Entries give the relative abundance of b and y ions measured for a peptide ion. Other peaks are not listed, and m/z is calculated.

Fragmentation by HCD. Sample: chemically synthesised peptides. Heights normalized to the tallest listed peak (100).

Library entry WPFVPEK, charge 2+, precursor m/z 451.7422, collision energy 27
147.113[10](y(1)) 276.155[3](y(2)) 284.139[5](b(2))
358.703[43](y(6)^2) 373.208[89](y(3)) 431.208[2](b(3))
472.277[31](y(4)) 530.276[3](b(4)) 619.345[20](y(5))
627.329[1](b(5)) 716.398[100](y(6)) 756.372[3](b(6))

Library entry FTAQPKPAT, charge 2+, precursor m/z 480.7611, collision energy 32
120.066[12](y(1)) 191.103[2](y(2)) 249.123[40](b(2))
257.155[1](y(5)^2) 288.155[98](y(3)) 320.160[3](b(3))
321.184[1](y(6)^2) 337.187[16](b(6)^2) 356.703[1](y(7)^2)
407.227[1](y(8)^2) 416.250[12](y(4)) 448.219[5](b(4))
513.303[100](y(5)) 545.272[1](b(5)) 641.362[4](y(6))
712.399[32](y(7)) 770.420[1](b(7)) 813.446[13](y(8))
841.457[1](b(8))

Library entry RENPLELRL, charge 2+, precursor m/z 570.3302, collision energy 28
132.102[2](y(1)) 286.151[4](b(2)) 288.203[9](y(2))
305.669[2](b(5)^2) 370.190[3](b(6)^2) 400.194[13](b(3))
401.287[94](y(3)) 497.247[2](b(4)) 504.783[36](b(8)^2)
610.331[12](b(5)) 739.373[100](b(6)) 852.457[10](b(7))
854.509[8](y(7)) 983.552[11](y(8))

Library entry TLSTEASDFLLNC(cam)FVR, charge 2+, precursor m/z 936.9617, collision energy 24
175.119[34](y(1)) 215.139[47](b(2)) 274.187[9](y(2))
302.171[20](b(3)) 421.256[17](y(3)) 532.261[23](b(5))
581.286[33](y(4)) 603.298[18](b(6)) 695.329[98](y(5))
786.380[7](y(13)^2) 805.357[16](b(8)) 808.413[100](y(6))
829.896[10](y(14)^2) 921.497[60](y(7)) 952.426[11](b(9))
1065.510[15](b(10)) 1068.566[51](y(8)) 1183.593[46](y(9))
1270.625[90](y(10)) 1341.662[87](y(11)) 1470.705[25](y(12))
1571.752[11](y(13)) 1658.784[17](y(14))

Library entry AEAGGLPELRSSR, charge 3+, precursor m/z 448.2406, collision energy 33
175.119[4](y(1)) 201.087[23](b(2)) 262.151[1](y(2))
272.124[1](b(3)) 309.688[9](y(5)^2) 349.183[2](y(3))
374.209[1](y(6)^2) 422.735[25](y(7)^2) 479.277[3](y(8)^2)
505.284[1](y(4)) 507.788[10](y(9)^2) 536.299[44](y(10)^2)
541.285[1](b(11)^2) 571.817[100](y(11)^2) 618.368[1](y(5))
636.339[4](y(12)^2) 747.411[1](y(6)) 844.464[3](y(7))
1071.591[1](y(10))

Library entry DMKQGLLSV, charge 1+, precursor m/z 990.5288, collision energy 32
375.170[36](b(3)) 503.228[100](b(4)) 560.250[52](b(5))
616.366[25](y(6)) 673.334[80](b(6)) 744.461[52](y(7))
786.418[76](b(7)) 875.502[30](y(8))

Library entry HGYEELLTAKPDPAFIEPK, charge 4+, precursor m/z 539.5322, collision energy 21
147.113[6](y(1)) 243.650[10](y(4)^2) 244.166[17](y(2))
317.184[27](y(5)^2) 365.164[11](b(6)^2) 373.208[8](y(3))
401.229[5](y(7)^2) 421.706[12](b(7)^2) 438.575[6](y(12)^3)
472.230[8](b(8)^2) 484.577[12](b(13)^3) 486.292[39](y(4))
507.269[6](y(9)^2) 508.256[6](b(14)^3) 606.835[18](y(11)^2)
616.236[14](b(5)) 633.361[94](y(5)) 657.359[100](y(12)^2)
677.836[97](b(12)^2) 704.398[7](y(6)) 713.901[37](y(13)^2)
726.362[34](b(13)^2) 729.320[55](b(6)) 761.880[71](b(14)^2)
801.451[6](y(7)) 835.415[11](b(15)^2) 842.404[12](b(7))
1013.530[7](y(9)) 1014.489[6](b(9))

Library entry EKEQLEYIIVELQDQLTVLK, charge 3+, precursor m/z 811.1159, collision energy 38
147.113[67](y(1)) 258.145[13](b(2)) 260.197[93](y(2))
359.265[47](y(3)) 460.313[100](y(4)) 517.264[21](b(8)^2)
573.397[35](y(5)) 628.330[66](b(5)) 701.456[33](y(6))
757.373[20](b(6)) 816.483[79](y(7)) 920.436[11](b(7))
944.541[64](y(8)) 1033.520[92](b(8)) 1057.625[50](y(9))
1146.604[31](b(9)) 1186.668[42](y(10)) 1245.672[10](b(10))
1285.736[23](y(11))